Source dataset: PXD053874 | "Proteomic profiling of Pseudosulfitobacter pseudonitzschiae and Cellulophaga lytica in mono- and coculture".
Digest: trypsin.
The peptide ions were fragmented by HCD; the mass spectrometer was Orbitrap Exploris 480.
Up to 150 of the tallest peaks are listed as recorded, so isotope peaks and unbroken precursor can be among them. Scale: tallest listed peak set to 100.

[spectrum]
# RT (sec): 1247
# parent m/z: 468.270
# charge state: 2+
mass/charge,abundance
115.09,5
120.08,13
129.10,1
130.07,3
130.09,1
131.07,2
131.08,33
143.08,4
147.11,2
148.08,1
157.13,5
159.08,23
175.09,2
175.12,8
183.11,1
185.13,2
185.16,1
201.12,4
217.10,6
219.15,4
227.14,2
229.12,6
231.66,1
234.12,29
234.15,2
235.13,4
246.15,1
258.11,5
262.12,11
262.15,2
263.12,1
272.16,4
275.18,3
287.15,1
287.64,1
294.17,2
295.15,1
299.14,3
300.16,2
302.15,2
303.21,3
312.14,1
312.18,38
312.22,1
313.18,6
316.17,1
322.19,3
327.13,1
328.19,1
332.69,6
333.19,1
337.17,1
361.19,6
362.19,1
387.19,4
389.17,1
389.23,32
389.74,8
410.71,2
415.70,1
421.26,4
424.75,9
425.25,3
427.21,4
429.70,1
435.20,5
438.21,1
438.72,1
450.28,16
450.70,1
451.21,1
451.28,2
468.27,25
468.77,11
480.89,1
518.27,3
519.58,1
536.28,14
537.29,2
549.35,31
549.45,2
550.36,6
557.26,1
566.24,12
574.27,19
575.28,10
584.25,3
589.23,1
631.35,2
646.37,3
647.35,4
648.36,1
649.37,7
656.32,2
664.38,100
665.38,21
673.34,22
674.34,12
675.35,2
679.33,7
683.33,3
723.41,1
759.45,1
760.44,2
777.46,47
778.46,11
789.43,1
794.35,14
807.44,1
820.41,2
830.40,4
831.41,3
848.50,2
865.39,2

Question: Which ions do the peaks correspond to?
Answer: 664.38 y5+, 777.46 y6+, 131.08 a2+, 389.23 y6++, 549.35 y4+, 468.27 precursor++, 159.08 b2+, 665.38 y5+ isotope, 450.28 y3+, 120.08 immonium F, 778.46 y6+ isotope, 468.77 precursor++ isotope, 424.75 y7++, 389.74 y6++ isotope, 229.12 internal ID, 332.69 y5++, 550.36 y4+ isotope, 157.13 internal AI-CO, 387.19 b4+, 647.35 y5-NH3+, 272.16 b3+, 201.12 internal ID-CO, 425.25 y7++ isotope, 303.21 y2+, 646.37 y5-H2O+, 275.18 y4++, 518.27 internal DVFR, 451.28 y3+ isotope, 300.16 internal AID, 760.44 y6-NH3+, 185.13 internal AI, 147.11 y1+, 848.50 y7+, 129.10 y1-H2O+, 789.43 b7+, 648.36 y5-NH3+ isotope, 130.09 y1-NH3+, 759.45 y6-H2O+, 333.19 y5++ isotope, 328.19 internal IDV

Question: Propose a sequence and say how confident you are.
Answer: {"SAIDVFRK": 0.99}
Probable second peptide in the scan: NFVFDHR, 2+, precursor 467.73. Ions: 175.12 y1+, 262.12 b2+, 312.18 y2+, 361.19 b3+, 427.21 y3+, 574.27 y4+, 673.34 y5+, 820.41 y6+